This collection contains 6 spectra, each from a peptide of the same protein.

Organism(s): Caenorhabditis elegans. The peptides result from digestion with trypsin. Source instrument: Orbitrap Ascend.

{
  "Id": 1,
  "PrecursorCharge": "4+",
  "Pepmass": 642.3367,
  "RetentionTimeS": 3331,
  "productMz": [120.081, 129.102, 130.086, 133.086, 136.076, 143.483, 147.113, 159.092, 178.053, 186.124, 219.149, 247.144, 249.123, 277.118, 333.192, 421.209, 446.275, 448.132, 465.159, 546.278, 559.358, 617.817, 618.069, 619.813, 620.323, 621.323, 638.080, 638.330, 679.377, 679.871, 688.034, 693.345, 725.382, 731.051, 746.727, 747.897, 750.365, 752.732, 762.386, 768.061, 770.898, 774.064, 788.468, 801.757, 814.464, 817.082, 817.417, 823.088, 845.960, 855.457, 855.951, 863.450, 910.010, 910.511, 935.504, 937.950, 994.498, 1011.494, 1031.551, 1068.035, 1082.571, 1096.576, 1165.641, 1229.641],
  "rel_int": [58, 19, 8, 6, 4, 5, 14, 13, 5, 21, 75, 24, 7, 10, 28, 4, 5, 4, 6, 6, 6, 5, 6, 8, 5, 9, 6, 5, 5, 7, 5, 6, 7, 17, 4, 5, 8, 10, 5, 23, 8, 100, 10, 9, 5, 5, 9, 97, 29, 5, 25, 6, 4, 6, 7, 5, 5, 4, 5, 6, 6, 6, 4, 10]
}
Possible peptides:
  VFEENEKPVHKFFM(+15.99)TQIIWK (99%)
Marked peaks:
- 147.113: y1
- 333.192: y2
- 446.275: y3
- 559.358: y4
- 788.468: y6
- 935.504: y7
- 1082.571: y8
- 1229.641: y9
- 679.377: y10++
- 747.897: y11++
- 845.960: y13++
- 910.010: y14++
- 1031.551: y16++
- 688.034: y16+++
- 731.051: y17+++
- 774.064: y18+++
- 823.088: y19+++
- 247.144: b2
- 129.102: y1-H2O
- 130.086: y1-NH3
- 1165.641: y9-CH4SO
- 219.149: a2
- 638.080: prec-NH3++++
- 249.123: internal FE-CO
- 277.118: internal FE
- 120.081: immonium F
- 159.092: immonium W
- 638.330: prec-NH3++++ isotope
- 910.511: y14++ isotope

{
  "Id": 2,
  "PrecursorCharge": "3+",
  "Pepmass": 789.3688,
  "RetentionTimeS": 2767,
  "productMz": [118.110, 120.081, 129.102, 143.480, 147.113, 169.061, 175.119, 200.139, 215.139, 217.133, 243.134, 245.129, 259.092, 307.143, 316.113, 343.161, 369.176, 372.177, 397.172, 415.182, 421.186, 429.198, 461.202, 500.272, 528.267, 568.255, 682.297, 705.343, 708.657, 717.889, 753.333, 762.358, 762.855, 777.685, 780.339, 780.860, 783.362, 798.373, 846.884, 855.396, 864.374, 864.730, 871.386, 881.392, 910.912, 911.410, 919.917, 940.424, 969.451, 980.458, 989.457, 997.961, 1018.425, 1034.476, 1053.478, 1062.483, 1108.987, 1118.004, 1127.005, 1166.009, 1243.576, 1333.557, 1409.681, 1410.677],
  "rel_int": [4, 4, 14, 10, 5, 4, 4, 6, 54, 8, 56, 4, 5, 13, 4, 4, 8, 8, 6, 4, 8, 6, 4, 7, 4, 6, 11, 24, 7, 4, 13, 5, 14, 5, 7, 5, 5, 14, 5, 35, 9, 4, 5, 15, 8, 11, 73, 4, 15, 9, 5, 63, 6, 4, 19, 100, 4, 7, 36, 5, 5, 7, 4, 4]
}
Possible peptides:
  IEEGVENADC(+57.02)RIVQANFNC(+57.02)K (99%)
Marked peaks:
- 147.113: y1
- 307.143: y2
- 421.186: y3
- 568.255: y4
- 682.297: y5
- 753.333: y6
- 881.392: y7
- 980.458: y8
- 1409.681: y11
- 705.343: y11++
- 762.855: y12++
- 798.373: y13++
- 855.396: y14++
- 919.917: y15++
- 969.451: y16++
- 997.961: y17++
- 1062.483: y18++
- 708.657: y18+++
- 1127.005: y19++
- 243.134: b2
- 372.177: b3
- 429.198: b4
- 528.267: b5
- 129.102: y1-H2O
- 864.374: y7-NH3
- 846.884: y14-NH3++
- 910.912: y15-H2O++
- 911.410: y15-NH3++
- 989.457: y17-NH3++
- 1053.478: y18-H2O++
- 1118.004: y19-H2O++
- 215.139: a2
- 500.272: a5
- 783.362: prec-H2O+++
- 259.092: internal EE
- 316.113: internal EEG
- 343.161: internal VEN
- 415.182: internal EEGV
- 120.081: immonium F
- 1410.677: y11 isotope

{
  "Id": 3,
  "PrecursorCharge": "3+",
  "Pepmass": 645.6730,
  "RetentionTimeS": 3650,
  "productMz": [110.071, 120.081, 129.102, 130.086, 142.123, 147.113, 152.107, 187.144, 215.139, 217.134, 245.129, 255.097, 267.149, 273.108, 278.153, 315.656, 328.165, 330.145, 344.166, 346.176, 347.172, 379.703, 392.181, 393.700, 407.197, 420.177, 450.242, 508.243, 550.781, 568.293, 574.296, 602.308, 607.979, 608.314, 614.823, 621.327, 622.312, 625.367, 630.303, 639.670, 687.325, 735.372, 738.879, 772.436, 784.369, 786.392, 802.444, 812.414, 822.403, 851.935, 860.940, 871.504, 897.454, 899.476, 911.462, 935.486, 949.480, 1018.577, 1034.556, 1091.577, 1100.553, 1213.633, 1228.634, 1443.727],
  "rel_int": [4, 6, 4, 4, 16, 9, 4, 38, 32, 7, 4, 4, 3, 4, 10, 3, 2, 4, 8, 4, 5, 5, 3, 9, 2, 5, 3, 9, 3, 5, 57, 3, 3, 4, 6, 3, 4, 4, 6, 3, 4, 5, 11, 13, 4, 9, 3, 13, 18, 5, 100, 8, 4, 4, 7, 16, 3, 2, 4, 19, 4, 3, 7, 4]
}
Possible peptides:
  ITPFTFHGVISNITEMK (99%)
Marked peaks:
- 147.113: y1
- 278.153: y2
- 407.197: y3
- 508.243: y4
- 621.327: y5
- 735.372: y6
- 822.403: y7
- 935.486: y8
- 1034.556: y9
- 1091.577: y10
- 1228.634: y11
- 614.823: y11++
- 738.879: y13++
- 812.414: y14++
- 860.940: y15++
- 574.296: y15+++
- 911.462: y16++
- 607.979: y16+++
- 215.139: b2
- 129.102: y1-H2O
- 130.086: y1-NH3
- 851.935: y15-H2O++
- 187.144: a2
- 639.670: prec-H2O+++
- 217.134: internal PF-CO
- 245.129: internal PF
- 328.165: internal TPF-H2O
- 346.176: internal TPF
- 630.303: internal PFTFH
- 687.325: internal PFTFHG
- 110.071: immonium H
- 120.081: immonium F
- 608.314: y16+++ isotope

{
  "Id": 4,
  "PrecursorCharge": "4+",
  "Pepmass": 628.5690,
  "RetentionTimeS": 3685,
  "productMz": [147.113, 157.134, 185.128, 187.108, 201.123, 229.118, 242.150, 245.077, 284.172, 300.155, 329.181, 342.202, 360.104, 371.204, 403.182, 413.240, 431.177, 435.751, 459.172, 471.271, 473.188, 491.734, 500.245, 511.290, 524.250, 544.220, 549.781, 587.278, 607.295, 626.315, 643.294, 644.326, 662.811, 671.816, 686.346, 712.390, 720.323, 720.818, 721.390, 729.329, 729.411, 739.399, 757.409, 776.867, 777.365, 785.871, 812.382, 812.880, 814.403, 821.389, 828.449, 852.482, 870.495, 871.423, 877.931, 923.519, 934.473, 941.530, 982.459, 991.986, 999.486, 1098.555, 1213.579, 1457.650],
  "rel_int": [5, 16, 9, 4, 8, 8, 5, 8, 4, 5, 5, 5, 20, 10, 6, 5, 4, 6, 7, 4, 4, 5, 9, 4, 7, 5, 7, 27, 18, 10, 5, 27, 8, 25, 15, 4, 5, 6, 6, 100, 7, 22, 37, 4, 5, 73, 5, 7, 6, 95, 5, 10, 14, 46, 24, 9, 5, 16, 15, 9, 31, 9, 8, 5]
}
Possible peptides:
  AGLSSIDLLALDEDVQGQVSESHK (99%)
Marked peaks:
- 147.113: y1
- 284.172: y2
- 371.204: y3
- 500.245: y4
- 587.278: y5
- 686.346: y6
- 814.403: y7
- 871.423: y8
- 999.486: y9
- 1098.555: y10
- 549.781: y10++
- 1213.579: y11
- 607.295: y11++
- 671.816: y12++
- 1457.650: y13
- 729.329: y13++
- 785.871: y14++
- 524.250: y14+++
- 821.389: y15++
- 877.931: y16++
- 934.473: y17++
- 991.986: y18++
- 242.150: b3
- 329.181: b4
- 644.326: b7
- 757.409: b8
- 870.495: b9
- 941.530: b10
- 982.459: y9-NH3
- 491.734: y9-NH3++
- 662.811: y12-H2O++
- 720.323: y13-H2O++
- 720.818: y13-NH3++
- 776.867: y14-H2O++
- 777.365: y14-NH3++
- 812.382: y15-H2O++
- 812.880: y15-NH3++
- 511.290: b6-H2O
- 626.315: b7-H2O
- 739.399: b8-H2O
- 852.482: b9-H2O
- 923.519: b10-H2O
- 729.411: a8
- 157.134: internal LA-CO
- 185.128: internal LA
- 187.108: internal VS
- 201.123: internal LS
- 229.118: internal ID
- 245.077: internal DE
- 300.155: internal ALD
- 342.202: internal IDL
- 360.104: internal DED
- 403.182: internal SSID
- 413.240: internal DLLA
- 459.172: internal DEDV
- 473.188: internal LDED

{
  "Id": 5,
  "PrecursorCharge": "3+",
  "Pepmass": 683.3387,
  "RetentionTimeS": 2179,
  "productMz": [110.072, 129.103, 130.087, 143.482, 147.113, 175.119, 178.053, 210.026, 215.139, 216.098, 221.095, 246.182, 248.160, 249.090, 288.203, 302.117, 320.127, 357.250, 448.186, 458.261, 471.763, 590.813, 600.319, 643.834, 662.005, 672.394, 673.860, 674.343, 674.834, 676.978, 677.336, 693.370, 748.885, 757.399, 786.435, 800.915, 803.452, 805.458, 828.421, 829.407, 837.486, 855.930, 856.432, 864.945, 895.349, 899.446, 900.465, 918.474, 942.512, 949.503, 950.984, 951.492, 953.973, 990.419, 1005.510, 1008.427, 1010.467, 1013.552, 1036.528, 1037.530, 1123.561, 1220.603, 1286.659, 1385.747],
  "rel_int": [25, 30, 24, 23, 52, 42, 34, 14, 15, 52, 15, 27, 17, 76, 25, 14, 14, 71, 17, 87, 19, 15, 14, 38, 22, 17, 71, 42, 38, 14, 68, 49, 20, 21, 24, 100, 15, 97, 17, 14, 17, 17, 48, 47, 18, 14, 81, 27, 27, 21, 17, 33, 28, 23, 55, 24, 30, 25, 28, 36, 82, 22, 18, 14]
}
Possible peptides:
  M(+15.99)TAQSQVSWAHPEYIKR (99%)
Marked peaks:
- 175.119: y1
- 805.458: y6
- 942.512: y7
- 471.763: y7++
- 1013.552: y8
- 600.319: y9++
- 1286.659: y10
- 643.834: y10++
- 693.370: y11++
- 757.399: y12++
- 800.915: y13++
- 864.945: y14++
- 900.465: y15++
- 950.984: y16++
- 249.090: b2
- 320.127: b3
- 448.186: b4
- 748.885: y12-NH3++
- 856.432: y14-NH3++
- 302.117: b3-H2O
- 221.095: a2
- 662.005: prec-CH4SO+++
- 677.336: prec-H2O+++
- 216.098: internal QS
- 110.072: immonium H
- 951.492: y16++ isotope

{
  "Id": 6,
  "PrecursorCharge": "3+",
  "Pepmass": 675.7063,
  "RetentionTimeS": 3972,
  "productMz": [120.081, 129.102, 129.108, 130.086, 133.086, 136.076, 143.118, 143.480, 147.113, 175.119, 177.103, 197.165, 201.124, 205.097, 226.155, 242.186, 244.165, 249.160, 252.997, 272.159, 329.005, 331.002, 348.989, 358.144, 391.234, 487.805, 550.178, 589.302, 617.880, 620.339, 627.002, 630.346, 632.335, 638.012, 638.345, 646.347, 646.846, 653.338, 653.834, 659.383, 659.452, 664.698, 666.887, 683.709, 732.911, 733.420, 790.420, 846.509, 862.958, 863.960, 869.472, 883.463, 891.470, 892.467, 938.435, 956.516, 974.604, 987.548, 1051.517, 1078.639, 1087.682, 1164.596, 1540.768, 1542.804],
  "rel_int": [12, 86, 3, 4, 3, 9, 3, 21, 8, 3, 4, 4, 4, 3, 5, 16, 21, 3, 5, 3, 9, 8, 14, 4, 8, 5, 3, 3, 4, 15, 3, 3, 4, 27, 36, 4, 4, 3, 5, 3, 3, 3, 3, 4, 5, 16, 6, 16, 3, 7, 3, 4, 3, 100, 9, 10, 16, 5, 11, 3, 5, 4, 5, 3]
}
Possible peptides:
  IKGFDDDFIKLLTQFPK (99%)
Marked peaks:
- 147.113: y1
- 244.165: y2
- 391.234: y3
- 620.339: y5
- 733.420: y6
- 846.509: y7
- 974.604: y8
- 487.805: y8++
- 1087.682: y9
- 617.880: y10++
- 732.911: y12++
- 790.420: y13++
- 863.960: y14++
- 892.467: y15++
- 956.516: y16++
- 638.012: y16+++
- 242.186: b2
- 938.435: b8
- 1051.517: b9
- 646.846: b11++
- 891.470: b15++
- 129.102: y1-H2O
- 130.086: y1-NH3
- 226.155: y2-H2O
- 666.887: y11-NH3++
- 883.463: y15-H2O++
- 177.103: internal GF-CO
- 205.097: internal GF
- 120.081: immonium F
- 638.345: y16+++ isotope

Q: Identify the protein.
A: Zinc finger protein sdc-3 (sdc-3, P34706).